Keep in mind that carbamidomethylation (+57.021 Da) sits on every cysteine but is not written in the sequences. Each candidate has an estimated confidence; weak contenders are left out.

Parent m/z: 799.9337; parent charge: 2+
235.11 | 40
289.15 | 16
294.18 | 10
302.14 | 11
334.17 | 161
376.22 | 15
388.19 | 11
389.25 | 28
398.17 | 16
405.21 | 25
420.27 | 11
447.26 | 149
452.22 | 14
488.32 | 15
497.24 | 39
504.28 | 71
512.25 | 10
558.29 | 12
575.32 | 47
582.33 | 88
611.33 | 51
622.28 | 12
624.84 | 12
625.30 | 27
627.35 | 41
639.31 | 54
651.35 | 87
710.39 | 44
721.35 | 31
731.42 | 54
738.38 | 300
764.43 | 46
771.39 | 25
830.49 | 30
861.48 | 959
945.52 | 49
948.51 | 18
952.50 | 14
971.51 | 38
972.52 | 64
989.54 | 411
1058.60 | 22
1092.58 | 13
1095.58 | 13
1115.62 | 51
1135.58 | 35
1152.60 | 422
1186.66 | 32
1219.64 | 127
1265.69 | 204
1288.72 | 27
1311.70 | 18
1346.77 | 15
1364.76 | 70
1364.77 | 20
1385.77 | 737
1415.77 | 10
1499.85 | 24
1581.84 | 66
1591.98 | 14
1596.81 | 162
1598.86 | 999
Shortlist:
1. YAVLYQPLFDK[+86.0368]R	highly likely
Elemental formula: C77H115N17O20; Monoisotopic mass: 1597.8504 Da; Precursor error: +1.5 ppm; Organism: Mus musculus; Precursor neutral mass: 1597.853 Da; Residues the ladder does not order: Y1-A2, K11-R12
Fragment ions: 235.11 (b2), 334.17 (b3), 389.25 (y2), 405.21 (int(LYQ)), 447.26 (b4), 504.28 (y3), 624.84 (y9-NH3++), 651.35 (y4), 710.39 (a6), 721.35 (b6-NH3), 738.38 (b6), 764.43 (y5), 861.48 (y6), 948.51 (b8), 972.52 (y7-NH3), 989.54 (y7), 1095.58 (b9), 1135.58 (y8-NH3), 1152.60 (y8), 1265.69 (y9), 1364.76 (y10), 1598.86 (parent)

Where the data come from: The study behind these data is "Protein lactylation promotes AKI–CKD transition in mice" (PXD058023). Organism of origin: Mus musculus. The sample: material: kidney. Digestion protease: trypsin. Measurements were performed with timsTOF Pro as the instrument. Fragments with a clear isotope pattern were recalculated as singly charged ions.